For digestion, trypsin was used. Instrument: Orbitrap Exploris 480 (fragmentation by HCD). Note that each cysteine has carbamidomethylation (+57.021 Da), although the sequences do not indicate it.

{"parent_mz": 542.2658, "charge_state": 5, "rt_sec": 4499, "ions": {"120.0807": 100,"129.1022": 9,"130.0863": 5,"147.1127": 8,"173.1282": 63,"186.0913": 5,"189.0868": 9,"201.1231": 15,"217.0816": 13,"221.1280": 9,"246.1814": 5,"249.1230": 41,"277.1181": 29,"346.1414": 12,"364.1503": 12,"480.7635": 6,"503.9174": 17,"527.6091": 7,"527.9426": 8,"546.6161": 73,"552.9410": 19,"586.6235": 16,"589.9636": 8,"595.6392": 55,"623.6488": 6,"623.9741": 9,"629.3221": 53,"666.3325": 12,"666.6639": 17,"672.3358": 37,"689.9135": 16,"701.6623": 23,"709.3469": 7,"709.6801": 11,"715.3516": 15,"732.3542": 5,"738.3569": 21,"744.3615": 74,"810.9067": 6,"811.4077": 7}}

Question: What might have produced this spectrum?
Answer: FESISEETFGSFRTEATRAEERK
P(correct): 0.99

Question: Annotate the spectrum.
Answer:
mz,ion
147.1127,y1+
480.7635,y8++
527.6091,y13+++
546.6161,y14+++
595.6392,y15+++
629.3221,y16+++
672.3358,y17+++
715.3516,y18+++
744.3615,y19+++
277.1181,b2+
364.1503,b3+
129.1022,y1-H2O+
130.0863,y1-NH3+
810.9067,y14-NH3++
346.1414,b3-H2O+
249.1230,a2+
173.1282,int SI-CO
189.0868,int ES-CO
201.1231,int SI
217.0816,int ES
120.0807,imm(F)
527.9426,y13+++ isotope
811.4077,y14-NH3++ isotope